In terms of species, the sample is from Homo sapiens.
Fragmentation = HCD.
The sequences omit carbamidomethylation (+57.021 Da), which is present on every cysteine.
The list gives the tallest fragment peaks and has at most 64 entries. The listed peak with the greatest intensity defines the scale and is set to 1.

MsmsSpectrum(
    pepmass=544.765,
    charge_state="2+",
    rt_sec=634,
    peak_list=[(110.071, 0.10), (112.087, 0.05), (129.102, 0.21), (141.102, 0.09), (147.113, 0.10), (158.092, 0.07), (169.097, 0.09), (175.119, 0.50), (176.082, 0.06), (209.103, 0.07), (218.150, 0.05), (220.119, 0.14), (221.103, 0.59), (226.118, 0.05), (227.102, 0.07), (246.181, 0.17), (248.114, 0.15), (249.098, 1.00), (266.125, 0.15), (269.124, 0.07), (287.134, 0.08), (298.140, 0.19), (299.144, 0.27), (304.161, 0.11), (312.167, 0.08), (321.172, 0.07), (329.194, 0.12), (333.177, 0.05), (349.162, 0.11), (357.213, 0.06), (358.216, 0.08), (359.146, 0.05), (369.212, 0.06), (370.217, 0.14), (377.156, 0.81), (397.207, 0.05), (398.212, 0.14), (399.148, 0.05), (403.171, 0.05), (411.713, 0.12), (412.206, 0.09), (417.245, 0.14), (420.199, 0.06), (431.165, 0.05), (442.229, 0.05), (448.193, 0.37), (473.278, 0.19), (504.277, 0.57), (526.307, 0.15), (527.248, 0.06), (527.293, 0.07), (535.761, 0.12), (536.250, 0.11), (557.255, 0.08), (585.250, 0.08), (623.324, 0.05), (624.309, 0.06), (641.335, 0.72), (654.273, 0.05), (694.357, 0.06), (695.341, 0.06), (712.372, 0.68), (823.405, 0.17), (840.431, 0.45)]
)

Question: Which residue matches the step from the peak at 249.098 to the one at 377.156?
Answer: That is a gap of 128.058, so it matches glutamine (Q) (residue mass 128.059).

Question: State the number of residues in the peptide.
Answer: Peptide length = 9 residues.

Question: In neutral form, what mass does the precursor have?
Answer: That works out to 1087.515 Da: (m/z − 1.00728) × 2.

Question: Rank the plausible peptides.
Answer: [Gln->pyro-Glu]-QHQAHSLER (confident, 99%)

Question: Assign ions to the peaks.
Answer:
110.071,H immonium
112.087,R-NH3 immonium
158.092,y1-NH3
175.119,y1
209.103,int(AH)
221.103,a2
249.098,b2
266.125,int(HQ)
287.134,y2-NH3
304.161,y2
312.167,y5-H2O²⁺
321.172,y5²⁺
349.162,a3
359.146,b3-H2O
377.156,b3
411.713,y7-H2O²⁺
412.206,y7-NH3²⁺
417.245,y3
420.199,a4
431.165,b4-NH3
448.193,b4
504.277,y4
535.761,p-H2O²⁺
536.250,p-NH3²⁺
557.255,a5
585.250,b5
623.324,y5-H2O
624.309,y5-NH3
641.335,y5
654.273,b6-H2O
694.357,y6-H2O
695.341,y6-NH3
712.372,y6
823.405,y7-NH3
840.431,y7

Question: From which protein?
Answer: Myelin proteolipid protein (PLP1, P60201), residues 129 to 137.

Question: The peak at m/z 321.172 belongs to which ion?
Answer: You are looking at y5²⁺ at m/z 321.172, which corresponds to the last 5 residues (HSLER), charge 2+.

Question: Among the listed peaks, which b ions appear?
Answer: b2, b3, b4 and b5.